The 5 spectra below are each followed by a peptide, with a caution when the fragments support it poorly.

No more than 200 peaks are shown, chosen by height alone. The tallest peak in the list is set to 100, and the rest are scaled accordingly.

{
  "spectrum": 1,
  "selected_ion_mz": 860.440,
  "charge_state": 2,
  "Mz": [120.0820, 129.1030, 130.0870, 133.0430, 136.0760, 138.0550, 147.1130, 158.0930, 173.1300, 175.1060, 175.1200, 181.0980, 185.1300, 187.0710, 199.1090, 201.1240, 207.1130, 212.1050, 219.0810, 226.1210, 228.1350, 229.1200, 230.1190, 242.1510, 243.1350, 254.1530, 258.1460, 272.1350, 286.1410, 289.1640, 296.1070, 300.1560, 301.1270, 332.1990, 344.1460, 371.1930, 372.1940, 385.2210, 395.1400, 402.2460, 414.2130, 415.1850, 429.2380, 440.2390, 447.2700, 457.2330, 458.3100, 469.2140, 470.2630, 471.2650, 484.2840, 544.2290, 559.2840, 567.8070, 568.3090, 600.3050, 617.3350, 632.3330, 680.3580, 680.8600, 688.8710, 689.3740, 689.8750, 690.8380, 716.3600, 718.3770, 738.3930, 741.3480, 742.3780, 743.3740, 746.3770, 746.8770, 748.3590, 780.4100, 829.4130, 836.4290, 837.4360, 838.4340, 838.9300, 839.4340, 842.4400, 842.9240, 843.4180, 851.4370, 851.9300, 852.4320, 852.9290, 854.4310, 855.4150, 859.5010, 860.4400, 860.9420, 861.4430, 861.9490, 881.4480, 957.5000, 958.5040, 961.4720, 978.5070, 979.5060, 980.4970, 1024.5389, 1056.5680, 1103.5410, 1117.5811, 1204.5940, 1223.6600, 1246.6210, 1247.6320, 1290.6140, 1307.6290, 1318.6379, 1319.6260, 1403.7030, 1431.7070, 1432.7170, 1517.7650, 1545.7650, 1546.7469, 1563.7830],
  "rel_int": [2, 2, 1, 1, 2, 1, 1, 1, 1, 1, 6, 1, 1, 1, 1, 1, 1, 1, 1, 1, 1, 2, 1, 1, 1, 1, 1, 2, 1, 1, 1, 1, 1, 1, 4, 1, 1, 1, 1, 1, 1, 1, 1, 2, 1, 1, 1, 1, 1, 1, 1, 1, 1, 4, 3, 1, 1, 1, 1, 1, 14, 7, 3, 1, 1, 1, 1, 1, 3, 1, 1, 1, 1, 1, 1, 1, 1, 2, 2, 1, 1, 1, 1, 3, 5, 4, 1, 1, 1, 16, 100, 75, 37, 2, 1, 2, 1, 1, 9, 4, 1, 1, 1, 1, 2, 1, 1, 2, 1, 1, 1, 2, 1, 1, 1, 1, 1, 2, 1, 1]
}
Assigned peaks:
y(1)+	175.12
y(2)+	289.16
y(3)+	402.25
y(5)+	617.34
y(6)+	780.41
y(7)+	881.45
y(8)+	978.51
y(9)++	567.81
y(10)++	632.33
y(11)++	688.87
y(12)++	746.38
b(2)+	229.12
b(3)+	344.15
b(4)+	457.23
b(6)+	742.38
b(9)+	1103.54
b(10)+	1204.59
b(11)+	1318.64
b(12)+	1431.71
b(12)++	716.36
b(13)+	1545.77
y(1)-NH3+	158.09
y(2)-NH3+	272.14
y(3)-NH3+	385.22
y(5)-NH3+	600.31
y(8)-NH3+	961.47
y(9)-NH3+	1117.58
y(10)-NH3+	1246.62
y(11)-NH3++	680.36
a(2)+	201.12
a(4)+	429.24
a(13)+	1517.77
precursor-H2O++	851.44
precursor-NH3++	851.93
precursor++	860.44
int. PT-H2O	181.10
int. PT	199.11
int. NL	228.14
int. IE	243.14
imm. Y	136.08
y(9)++ isotope	568.31
y(11)-NH3++ isotope	680.86
y(11)++ isotope	689.37
y(11)++ 2nd isotope	689.88
y(12)++ isotope	746.88
precursor-NH3++ isotope	852.43
precursor-NH3++ 2nd isotope	852.93
precursor++ isotope	860.94
precursor++ 2nd isotope	861.44
precursor++ 3rd isotope	861.95
y(8)+ isotope	979.51
y(10)-NH3+ isotope	1247.63
b(12)+ isotope	1432.72
Peptide call: S[Formyl]LDIERPTYTNLNR
Confidence: 0.65
Lower-ranked matches: [Formyl]-SLDIERPTYTNLNR, probability 0.20
The doubt is over which residue is modified.

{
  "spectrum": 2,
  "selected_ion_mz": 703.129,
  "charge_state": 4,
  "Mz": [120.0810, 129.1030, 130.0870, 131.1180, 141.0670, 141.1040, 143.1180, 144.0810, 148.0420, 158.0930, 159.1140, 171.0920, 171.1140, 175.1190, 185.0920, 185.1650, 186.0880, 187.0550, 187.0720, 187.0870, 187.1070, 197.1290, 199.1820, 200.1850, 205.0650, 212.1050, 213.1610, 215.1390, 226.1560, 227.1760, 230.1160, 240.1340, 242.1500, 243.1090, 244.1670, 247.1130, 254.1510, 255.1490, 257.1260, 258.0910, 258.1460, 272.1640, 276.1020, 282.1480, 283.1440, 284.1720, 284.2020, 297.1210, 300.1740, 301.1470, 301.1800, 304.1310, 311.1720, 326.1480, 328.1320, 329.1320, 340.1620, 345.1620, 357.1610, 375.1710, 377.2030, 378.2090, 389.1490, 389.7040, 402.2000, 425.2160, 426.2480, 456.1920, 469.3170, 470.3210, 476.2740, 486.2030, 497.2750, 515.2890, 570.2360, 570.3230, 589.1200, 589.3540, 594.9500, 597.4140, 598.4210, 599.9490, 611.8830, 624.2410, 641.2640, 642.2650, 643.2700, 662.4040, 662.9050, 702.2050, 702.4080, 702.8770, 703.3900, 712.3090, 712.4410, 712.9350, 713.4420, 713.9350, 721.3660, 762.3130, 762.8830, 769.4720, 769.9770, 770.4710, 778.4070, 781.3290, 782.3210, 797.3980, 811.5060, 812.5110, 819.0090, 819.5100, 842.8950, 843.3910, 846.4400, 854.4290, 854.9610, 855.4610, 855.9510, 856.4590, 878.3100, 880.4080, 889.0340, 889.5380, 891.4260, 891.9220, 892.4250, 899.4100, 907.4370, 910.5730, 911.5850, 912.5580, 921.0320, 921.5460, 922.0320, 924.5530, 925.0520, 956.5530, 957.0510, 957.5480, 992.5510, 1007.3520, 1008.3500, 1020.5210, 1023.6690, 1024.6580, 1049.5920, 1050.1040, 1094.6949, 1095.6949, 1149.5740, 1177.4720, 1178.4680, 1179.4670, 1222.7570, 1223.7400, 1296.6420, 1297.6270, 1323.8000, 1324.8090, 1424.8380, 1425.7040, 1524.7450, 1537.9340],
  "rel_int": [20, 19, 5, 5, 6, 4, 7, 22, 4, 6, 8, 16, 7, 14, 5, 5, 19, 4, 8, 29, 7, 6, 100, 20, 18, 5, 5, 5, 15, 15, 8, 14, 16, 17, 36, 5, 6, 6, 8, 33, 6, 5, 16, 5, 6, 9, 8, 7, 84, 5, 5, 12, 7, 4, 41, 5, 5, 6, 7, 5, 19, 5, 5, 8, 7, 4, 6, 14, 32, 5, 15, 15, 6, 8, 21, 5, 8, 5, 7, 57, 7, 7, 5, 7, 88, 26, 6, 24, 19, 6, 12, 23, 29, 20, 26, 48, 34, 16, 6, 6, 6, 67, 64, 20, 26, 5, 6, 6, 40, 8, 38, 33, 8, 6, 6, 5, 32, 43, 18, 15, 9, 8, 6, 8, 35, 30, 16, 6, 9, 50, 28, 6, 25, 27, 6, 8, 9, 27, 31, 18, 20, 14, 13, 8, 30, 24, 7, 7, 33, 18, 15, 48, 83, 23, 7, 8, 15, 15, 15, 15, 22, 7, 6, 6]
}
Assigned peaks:
y(2)+	244.17
y(4)+	469.32
y(5)+	597.41
y(6)+	712.44
y(7)+	811.51
y(8)+	910.57
y(9)+	1023.67
y(10)+	1094.69
y(11)+	1222.76
y(11)++	611.88
y(12)+	1323.80
y(12)++	662.40
y(13)+	1424.84
y(13)++	712.94
y(14)+	1537.93
y(14)++	769.47
y(15)++	819.01
y(17)++	921.03
y(18)++	956.55
y(20)++	1049.59
b(3)+	328.13
b(4)+	456.19
b(5)+	570.24
b(6)+	641.26
b(7)+	712.31
y(1)-H2O+	129.10
y(1)-NH3+	130.09
y(2)-H2O+	226.16
y(17)-CH4SO++	889.03
y(18)-CH4SO++	924.55
b(6)-NH3+	624.24
b(8)-H2O+	781.33
b(8)-NH3+	782.32
b(9)-H2O+	880.41
a(2)+	187.06
int. AAS-H2O	212.11
int. AAS	230.12
int. ASV-H2O	240.13
int. NAA	257.13
int. ASV	258.15
int. AGM[Oxidation]	276.10
int. GM[Oxidation]V	304.13
int. VAGM[Oxidation]	375.17
int. TTQA	402.20
b(3)+ isotope	329.13
y(4)+ isotope	470.32
y(5)+ isotope	598.42
b(6)+ isotope	642.27
b(6)+ 2nd isotope	643.27
y(12)++ isotope	662.91
y(13)++ isotope	713.44
y(14)++ isotope	769.98
y(7)+ isotope	812.51
y(15)++ isotope	819.51
y(17)-CH4SO++ isotope	889.54
y(18)-CH4SO++ isotope	925.05
y(18)++ isotope	957.05
y(18)++ 2nd isotope	957.55
y(10)+ isotope	1095.69
y(12)+ isotope	1324.81
Peptide call: C[Pyro-carbamidomethyl]ALQNAASVAGM[Oxidation]VLTTQAIVVDKPKPK
Confidence: 0.70

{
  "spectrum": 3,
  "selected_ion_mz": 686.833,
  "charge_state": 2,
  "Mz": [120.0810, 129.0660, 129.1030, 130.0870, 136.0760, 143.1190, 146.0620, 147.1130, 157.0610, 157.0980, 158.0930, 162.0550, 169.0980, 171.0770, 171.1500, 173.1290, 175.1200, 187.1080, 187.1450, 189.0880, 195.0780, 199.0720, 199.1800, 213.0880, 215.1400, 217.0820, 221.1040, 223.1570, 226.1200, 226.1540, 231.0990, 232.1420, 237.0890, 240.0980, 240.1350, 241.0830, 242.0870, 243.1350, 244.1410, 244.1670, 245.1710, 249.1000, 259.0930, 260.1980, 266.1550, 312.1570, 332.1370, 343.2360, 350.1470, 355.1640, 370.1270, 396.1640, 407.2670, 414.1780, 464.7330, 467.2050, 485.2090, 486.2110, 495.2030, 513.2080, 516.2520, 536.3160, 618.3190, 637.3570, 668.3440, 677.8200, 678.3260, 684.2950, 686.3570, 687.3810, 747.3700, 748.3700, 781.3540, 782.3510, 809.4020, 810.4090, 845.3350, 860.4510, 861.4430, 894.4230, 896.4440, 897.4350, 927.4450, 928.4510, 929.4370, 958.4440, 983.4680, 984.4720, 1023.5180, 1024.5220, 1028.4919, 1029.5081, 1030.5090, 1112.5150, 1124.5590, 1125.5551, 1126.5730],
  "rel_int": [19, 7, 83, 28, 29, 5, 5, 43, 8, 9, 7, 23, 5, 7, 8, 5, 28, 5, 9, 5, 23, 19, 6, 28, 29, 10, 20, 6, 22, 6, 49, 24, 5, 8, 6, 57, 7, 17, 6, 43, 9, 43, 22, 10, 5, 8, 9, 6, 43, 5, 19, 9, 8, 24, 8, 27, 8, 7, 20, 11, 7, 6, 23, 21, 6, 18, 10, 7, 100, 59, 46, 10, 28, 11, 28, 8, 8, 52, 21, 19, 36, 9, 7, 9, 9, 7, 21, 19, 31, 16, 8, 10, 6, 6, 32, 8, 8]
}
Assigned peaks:
y(1)+	175.12
y(5)+	618.32
y(6)+	747.37
y(7)+	860.45
y(8)+	1023.52
y(9)+	1124.56
b(2)+	249.10
b(3)+	350.15
b(4)+	513.21
y(1)-NH3+	158.09
b(3)-H2O+	332.14
b(4)-H2O+	495.20
a(2)+	221.10
precursor-H2O++	677.82
imm. Y	136.08
precursor-H2O++ isotope	678.33
y(6)+ isotope	748.37
y(8)+ isotope	1024.52
y(9)+ isotope	1125.56
Peptide call: Q[Ammonia-loss]HTYIETENVR
Confidence: 0.70

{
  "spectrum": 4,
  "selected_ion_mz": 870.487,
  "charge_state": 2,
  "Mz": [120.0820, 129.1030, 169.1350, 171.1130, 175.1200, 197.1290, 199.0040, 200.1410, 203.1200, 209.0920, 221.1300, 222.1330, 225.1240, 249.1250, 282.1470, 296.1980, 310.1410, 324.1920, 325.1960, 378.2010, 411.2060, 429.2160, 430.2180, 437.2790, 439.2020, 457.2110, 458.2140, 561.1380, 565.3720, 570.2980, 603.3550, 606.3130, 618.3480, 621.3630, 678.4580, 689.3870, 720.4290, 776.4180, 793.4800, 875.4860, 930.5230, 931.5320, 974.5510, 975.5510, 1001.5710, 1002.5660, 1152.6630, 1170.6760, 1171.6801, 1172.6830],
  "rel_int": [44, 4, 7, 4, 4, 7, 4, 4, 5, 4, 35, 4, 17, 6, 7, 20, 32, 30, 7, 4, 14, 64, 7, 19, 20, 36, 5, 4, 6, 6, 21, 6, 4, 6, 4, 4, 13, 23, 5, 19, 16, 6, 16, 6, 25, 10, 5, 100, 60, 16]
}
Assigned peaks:
y(4)+	378.20
y(6)+	606.31
y(8)+	776.42
y(9)+	875.49
y(10)+	974.55
y(12)+	1170.68
b(2)+	209.09
b(3)+	310.14
b(4)+	457.21
b(5)+	570.30
y(1)-H2O+	129.10
y(12)-H2O+	1152.66
b(4)-H2O+	439.20
a(3)+	282.15
a(4)+	429.22
int. PV-CO	169.14
int. GL	171.11
int. PV	197.13
int. TF-CO	221.13
int. TF	249.13
int. PVV	296.20
int. PVVVGL	565.37
imm. F	120.08
int. TF-CO isotope	222.13
a(4)+ isotope	430.22
b(4)+ isotope	458.21
y(10)+ isotope	975.55
y(12)+ isotope	1171.68
y(12)+ 2nd isotope	1172.68
Peptide call: [Glu->pyro-Glu]-EPTFIPVVVGLLDSSGK
Confidence: 0.75

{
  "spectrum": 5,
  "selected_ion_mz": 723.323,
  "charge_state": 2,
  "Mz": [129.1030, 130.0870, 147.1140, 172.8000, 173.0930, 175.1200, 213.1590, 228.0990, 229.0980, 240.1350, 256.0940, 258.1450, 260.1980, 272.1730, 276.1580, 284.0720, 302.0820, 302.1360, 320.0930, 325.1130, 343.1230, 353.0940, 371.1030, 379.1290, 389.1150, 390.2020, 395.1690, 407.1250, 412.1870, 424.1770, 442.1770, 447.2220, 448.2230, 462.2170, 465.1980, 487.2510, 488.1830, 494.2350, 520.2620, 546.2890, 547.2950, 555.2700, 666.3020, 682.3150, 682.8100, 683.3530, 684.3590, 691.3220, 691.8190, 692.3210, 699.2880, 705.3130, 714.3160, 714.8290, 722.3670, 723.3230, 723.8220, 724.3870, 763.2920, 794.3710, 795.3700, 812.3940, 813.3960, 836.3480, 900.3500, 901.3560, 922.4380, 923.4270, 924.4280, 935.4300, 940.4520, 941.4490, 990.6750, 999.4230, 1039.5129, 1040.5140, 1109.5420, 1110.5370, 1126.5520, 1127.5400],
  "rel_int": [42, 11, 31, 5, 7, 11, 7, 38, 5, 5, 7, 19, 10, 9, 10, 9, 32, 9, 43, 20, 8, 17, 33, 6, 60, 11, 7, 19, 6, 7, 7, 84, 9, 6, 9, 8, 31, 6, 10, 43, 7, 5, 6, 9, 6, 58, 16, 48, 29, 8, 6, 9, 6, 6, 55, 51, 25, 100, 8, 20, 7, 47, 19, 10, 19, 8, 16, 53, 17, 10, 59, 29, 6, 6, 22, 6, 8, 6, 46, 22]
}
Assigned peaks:
y(1)+	147.11
y(2)+	276.16
y(3)+	390.20
y(4)+	447.22
y(5)+	546.29
y(6)+	683.35
y(7)+	812.39
y(8)+	940.45
y(9)+	1039.51
y(9)++	520.26
y(10)+	1126.55
b(3)+	320.09
b(4)+	407.13
b(7)+	763.29
b(8)+	900.35
b(9)+	999.42
y(1)-H2O+	129.10
y(1)-NH3+	130.09
y(2)-H2O+	258.15
y(7)-H2O+	794.37
y(8)-H2O+	922.44
y(8)-NH3+	923.43
y(8)-NH3++	462.22
y(10)-NH3+	1109.54
y(10)-NH3++	555.27
b(3)-CH4SO+	256.09
b(3)-H2O+	302.08
b(4)-H2O+	389.12
b(5)-H2O+	488.18
b(9)-CH4SO+	935.43
a(4)+	379.13
precursor-CH4SO++	691.32
precursor-H2O++	714.32
precursor++	723.32
int. QEH	395.17
int. VQEH	494.24
y(4)+ isotope	448.22
y(5)+ isotope	547.30
y(6)+ isotope	684.36
precursor-CH4SO++ isotope	691.82
precursor-CH4SO++ 2nd isotope	692.32
precursor++ isotope	723.82
y(7)-H2O+ isotope	795.37
y(7)+ isotope	813.40
b(8)+ isotope	901.36
y(8)-NH3+ isotope	924.43
y(8)+ isotope	941.45
y(9)+ isotope	1040.51
y(10)-NH3+ isotope	1110.54
Peptide call: [Formyl]-SGM[Oxidation]SVQEHVGNEK
Confidence: 0.85
Lower-ranked matches: S[Formyl]GM[Oxidation]SVQEHVGNEK, probability 0.05
The doubt is over which residue is modified.

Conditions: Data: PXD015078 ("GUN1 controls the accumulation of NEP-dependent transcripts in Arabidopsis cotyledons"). Sample source (organism): Arabidopsis thaliana. The proteins had been digested by trypsin. Instrument | Q Exactive.